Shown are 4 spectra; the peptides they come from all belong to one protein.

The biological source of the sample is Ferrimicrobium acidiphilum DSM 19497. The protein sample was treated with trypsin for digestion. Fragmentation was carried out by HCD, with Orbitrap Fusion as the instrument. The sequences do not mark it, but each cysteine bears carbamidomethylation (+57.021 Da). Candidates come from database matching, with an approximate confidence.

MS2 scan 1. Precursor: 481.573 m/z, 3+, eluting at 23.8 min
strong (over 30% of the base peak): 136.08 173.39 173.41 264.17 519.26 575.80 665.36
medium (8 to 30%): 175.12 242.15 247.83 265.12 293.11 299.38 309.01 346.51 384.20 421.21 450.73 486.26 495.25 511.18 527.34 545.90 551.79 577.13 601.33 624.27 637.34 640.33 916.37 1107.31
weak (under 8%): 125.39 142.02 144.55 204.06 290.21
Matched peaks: 175.12 y1 | 527.34 y4 | 264.17 y4^2 | 450.73 y7^2 | 519.26 y8^2 | 346.51 y8^3 | 575.80 y9^2 | 384.20 y9^3 | 640.33 y10^2 | 293.11 b2 | 916.37 b7 | 265.12 a2 | 511.18 int(HEED) | 136.08 imm. Y
Matches:
1. YEIHEEDPVRR | 99%

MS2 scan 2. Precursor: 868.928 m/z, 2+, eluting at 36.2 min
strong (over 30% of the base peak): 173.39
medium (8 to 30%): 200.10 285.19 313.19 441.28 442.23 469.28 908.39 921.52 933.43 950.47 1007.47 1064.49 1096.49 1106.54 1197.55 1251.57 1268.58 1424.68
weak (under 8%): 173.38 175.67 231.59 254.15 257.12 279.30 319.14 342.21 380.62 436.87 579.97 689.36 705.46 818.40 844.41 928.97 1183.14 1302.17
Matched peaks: 319.14 y2 | 689.36 y5 | 818.40 y6 | 933.43 y7 | 1096.49 y8 | 1197.55 y9 | 1268.58 y10 | 1424.68 y12 | 200.10 b3 | 313.19 b4 | 469.28 b6 | 1251.57 y10-NH3 | 285.19 a4 | 441.28 a6
Matches:
1. AAGLGVATYDEKLENW | 99%

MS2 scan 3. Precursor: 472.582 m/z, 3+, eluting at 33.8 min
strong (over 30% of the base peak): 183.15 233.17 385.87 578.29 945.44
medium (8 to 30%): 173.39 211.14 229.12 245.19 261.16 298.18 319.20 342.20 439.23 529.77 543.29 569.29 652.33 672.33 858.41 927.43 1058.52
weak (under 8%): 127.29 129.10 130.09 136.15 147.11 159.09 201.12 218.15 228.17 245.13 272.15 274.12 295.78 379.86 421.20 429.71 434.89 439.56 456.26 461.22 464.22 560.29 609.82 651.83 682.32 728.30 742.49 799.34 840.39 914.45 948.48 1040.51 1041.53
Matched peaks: 147.11 y1 | 218.15 y2 | 319.20 y3 | 456.26 y4 | 543.29 y5 | 272.15 y5^2 | 672.33 y6 | 858.41 y7 | 429.71 y7^2 | 945.44 y8 | 1058.52 y9 | 529.77 y9^2 | 578.29 y10^2 | 385.87 y10^3 | 651.83 y11^2 | 434.89 y11^3 | 261.16 b2 | 129.10 y1-H2O | 130.09 y1-NH3 | 201.12 y2-NH3 | 439.23 y4-NH3 | 840.39 y7-H2O | 927.43 y8-H2O | 464.22 y8-H2O^2 | 1040.51 y9-H2O | 569.29 y10-H2O^2 | 233.17 a2 | 183.15 int(PL-CO) | 211.14 int(PL) | 245.13 int(FP) | 274.12 int(SW) | 298.18 int(PLS) | 159.09 imm. W
Matches:
1. IFPLSWESHTAK | 99%

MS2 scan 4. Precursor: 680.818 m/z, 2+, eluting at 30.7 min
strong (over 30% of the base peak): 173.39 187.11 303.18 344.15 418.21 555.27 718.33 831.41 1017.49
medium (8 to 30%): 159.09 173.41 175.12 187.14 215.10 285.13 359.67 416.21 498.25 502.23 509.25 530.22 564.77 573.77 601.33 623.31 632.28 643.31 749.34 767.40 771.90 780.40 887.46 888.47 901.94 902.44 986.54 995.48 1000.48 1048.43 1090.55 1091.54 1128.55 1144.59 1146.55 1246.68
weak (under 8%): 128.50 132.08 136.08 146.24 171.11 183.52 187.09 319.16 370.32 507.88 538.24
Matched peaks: 175.12 y1 | 303.18 y3 | 418.21 y4 | 555.27 y5 | 718.33 y6 | 359.67 y6^2 | 831.41 y7 | 416.21 y7^2 | 1017.49 y8 | 509.25 y8^2 | 573.77 y9^2 | 623.31 y10^2 | 215.10 b2 | 344.15 b3 | 530.22 b4 | 643.31 b5 | 538.24 y5-NH3 | 1000.48 y8-NH3 | 564.77 y9-H2O^2 | 187.11 a2 | 502.23 a4 | 136.08 imm. Y | 159.09 imm. W
Matches:
1. N(deam)VEWLYHN(deam)GAR | 99%

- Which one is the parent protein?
  p-aminobenzoate N-oxygenase AurF (FEAC_14740, A0A0D8FUP8).

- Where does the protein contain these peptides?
  IFPLSWESHTAK (23-34), YEIHEEDPVRR (96-106), NVEWLYHNGAR (150-160), AAGLGVATYDEKLENW (283-298).

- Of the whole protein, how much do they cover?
  15% (50 of 341 residues).